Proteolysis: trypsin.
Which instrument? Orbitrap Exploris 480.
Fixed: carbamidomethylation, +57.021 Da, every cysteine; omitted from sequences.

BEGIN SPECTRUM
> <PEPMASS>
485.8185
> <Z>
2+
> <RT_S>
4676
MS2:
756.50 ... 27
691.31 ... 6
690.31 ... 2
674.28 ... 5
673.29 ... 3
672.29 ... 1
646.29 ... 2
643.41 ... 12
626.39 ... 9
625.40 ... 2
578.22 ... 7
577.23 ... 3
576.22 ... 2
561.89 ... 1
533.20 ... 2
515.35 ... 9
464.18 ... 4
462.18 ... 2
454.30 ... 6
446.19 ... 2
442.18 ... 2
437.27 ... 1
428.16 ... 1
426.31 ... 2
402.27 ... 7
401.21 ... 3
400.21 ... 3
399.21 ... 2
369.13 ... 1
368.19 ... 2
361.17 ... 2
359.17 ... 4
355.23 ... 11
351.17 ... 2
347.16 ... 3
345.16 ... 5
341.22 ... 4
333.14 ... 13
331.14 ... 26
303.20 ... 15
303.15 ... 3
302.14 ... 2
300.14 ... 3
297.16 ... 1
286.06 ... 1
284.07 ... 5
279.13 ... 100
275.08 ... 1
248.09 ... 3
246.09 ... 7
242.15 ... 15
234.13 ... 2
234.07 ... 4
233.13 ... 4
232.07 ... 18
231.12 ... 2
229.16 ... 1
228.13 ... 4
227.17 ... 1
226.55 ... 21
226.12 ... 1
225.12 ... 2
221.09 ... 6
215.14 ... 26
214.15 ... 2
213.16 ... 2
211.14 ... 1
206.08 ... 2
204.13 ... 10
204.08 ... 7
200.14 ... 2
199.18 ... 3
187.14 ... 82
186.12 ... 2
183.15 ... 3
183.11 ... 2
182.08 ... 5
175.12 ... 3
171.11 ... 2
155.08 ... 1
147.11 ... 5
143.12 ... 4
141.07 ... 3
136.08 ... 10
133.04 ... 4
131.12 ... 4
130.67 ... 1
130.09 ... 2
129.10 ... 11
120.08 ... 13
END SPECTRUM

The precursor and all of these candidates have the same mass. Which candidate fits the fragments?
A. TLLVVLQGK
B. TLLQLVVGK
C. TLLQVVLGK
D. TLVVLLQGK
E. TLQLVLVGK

B; TLLQLVVGK.

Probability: 0.99
Matched peaks: 129.10 -> y_1-18 | 130.09 -> y_1-17 | 147.11 -> y_1 | 186.12 -> y_2-18 | 187.14 -> a_2 | 204.13 -> y_2 | 215.14 -> b_2 | 303.20 -> y_3 | 341.22 -> internal QLV | 355.23 -> internal LLQ | 402.27 -> y_4 | 454.30 -> internal LQLV | 515.35 -> y_5 | 626.39 -> y_6-17 | 643.41 -> y_6 | 756.50 -> y_7